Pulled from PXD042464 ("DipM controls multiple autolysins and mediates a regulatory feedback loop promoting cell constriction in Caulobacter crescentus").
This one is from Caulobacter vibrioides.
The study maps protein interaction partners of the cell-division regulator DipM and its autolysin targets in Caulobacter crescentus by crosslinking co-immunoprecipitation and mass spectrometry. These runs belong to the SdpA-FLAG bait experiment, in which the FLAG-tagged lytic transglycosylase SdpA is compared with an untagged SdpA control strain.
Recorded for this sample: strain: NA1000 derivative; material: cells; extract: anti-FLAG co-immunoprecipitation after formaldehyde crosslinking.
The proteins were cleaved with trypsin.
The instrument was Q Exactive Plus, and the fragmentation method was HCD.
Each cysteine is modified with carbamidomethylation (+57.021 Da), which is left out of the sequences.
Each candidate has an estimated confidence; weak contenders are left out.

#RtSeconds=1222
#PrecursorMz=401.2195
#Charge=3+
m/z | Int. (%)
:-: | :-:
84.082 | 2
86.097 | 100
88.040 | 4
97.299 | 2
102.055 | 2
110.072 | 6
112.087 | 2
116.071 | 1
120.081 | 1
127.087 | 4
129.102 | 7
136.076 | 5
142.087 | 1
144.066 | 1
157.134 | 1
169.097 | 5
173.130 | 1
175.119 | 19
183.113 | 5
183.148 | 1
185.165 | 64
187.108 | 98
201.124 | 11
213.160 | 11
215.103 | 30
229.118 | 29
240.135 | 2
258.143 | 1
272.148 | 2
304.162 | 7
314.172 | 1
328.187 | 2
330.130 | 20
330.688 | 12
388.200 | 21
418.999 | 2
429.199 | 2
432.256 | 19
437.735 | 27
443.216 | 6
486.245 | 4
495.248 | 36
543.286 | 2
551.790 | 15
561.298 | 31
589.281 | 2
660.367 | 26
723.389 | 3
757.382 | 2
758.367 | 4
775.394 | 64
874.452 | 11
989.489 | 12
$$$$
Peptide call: VLDVDVEKER
Probability: 0.99
Could also be: none
Molecular formula: C51H88N14O19
Error: +1.4 ppm
Observed mass: 1200.637 Da
Peak labels:
84.082  immonium K-NH3
86.097  immonium L/I
88.040  immonium D
102.055  immonium E
112.087  immonium R-NH3
175.119  y1
185.165  a2
187.108  int. DV-CO
201.124  int. LD-CO
213.160  b2
215.103  int. DV
229.118  int. LD
240.135  int. EK-H2O
258.143  int. EK
272.148  y4-H2O²⁺
304.162  y2
314.172  int. VDV
328.187  b3
330.130  int. DVD
330.688  y5²⁺
388.200  y6²⁺
429.199  int. DVDV
432.256  y3
437.735  y7²⁺
443.216  int. LDVD
486.245  y8-H2O²⁺
495.248  y8²⁺
543.286  y4-H2O
551.790  y9²⁺
561.298  y4
660.367  y5
757.382  y6-H2O
758.367  y6-NH3
775.394  y6
989.489  y8